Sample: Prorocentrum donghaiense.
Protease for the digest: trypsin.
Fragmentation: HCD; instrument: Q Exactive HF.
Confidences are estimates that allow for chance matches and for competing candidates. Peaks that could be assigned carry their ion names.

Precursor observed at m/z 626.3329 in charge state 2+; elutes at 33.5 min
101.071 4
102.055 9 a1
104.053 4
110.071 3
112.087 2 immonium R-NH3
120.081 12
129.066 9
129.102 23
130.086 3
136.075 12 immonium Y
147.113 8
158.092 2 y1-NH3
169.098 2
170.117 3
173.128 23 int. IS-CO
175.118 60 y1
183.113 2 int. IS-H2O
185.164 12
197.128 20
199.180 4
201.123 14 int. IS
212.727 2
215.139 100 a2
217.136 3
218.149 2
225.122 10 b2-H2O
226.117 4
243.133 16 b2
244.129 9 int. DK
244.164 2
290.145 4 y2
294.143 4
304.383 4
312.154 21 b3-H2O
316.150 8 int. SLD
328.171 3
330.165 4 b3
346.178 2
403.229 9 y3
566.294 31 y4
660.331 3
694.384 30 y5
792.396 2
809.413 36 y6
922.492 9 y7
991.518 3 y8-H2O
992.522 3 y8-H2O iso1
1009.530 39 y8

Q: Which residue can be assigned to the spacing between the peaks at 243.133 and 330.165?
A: Spacing 87.032 -> serine (S), residue mass 87.032.

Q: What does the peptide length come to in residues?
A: Length: 10 residues.

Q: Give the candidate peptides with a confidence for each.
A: EISLDKYLDR [very high]

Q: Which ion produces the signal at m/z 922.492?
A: For m/z 922.492, the assignment is y7: the last 7 residues (LDKYLDR), charge 1+.

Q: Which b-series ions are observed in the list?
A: b2 and b3.

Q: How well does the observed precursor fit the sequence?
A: Referenced to the computed m/z of 626.3326, the error is +0.5 ppm.